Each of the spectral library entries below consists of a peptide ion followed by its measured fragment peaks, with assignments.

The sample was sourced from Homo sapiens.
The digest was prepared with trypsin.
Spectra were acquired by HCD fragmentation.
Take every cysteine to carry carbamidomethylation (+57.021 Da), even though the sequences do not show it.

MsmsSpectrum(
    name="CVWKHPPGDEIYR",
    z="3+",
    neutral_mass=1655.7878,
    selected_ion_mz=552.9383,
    masses=[946.462, 849.409, 752.352, 748.875, 727.839, 711.333, 699.353, 693.328, 685.317, 676.308, 665.326, 660.342, 647.825, 647.323, 615.297, 604.310, 584.293, 580.309, 568.793, 556.272, 549.531, 549.282, 547.266, 544.775, 542.266, 511.278, 509.378, 473.735, 452.239, 451.266, 434.229, 425.209, 315.181, 298.211, 298.158, 282.178, 260.106, 235.120, 233.111, 232.111, 231.125, 215.085, 213.087, 205.097, 201.123, 187.088, 185.165, 185.127, 177.102, 175.119, 173.128, 169.096, 159.092, 155.082, 137.116, 136.076, 133.127, 133.043, 129.102, 127.086, 120.081, 110.072, 105.066, 101.071],
    heights=[62, 58, 16, 9, 35, 7, 21, 46, 7, 7, 8, 11, 37, 8, 8, 18, 7, 14, 13, 7, 20, 29, 12, 8, 16, 23, 7, 100, 9, 7, 12, 29, 16, 31, 8, 8, 21, 7, 8, 83, 37, 12, 7, 7, 7, 7, 9, 7, 23, 13, 10, 8, 10, 8, 15, 23, 14, 36, 25, 7, 54, 38, 8, 8],
    ann=["y8", "y7", "y6", "", "", "b5", "y11^2+", "b5-18", "", "", "", "", "", "", "", "", "", "y4", "", "b4-18", "", "", "p-17^3+", "", "y9^2+", "", "", "y8^2+", "int. WKH", "y3", "", "y7^2+", "int. WK", "", "", "", "b2", "int. HP", "", "a2", "", "", "", "", "", "", "", "", "", "y1", "", "", "Imm-W", "int. PG", "", "Imm-Y", "", "a1", "", "int. PG-28", "", "Imm-H", "", ""]
)
Est. probability: 99%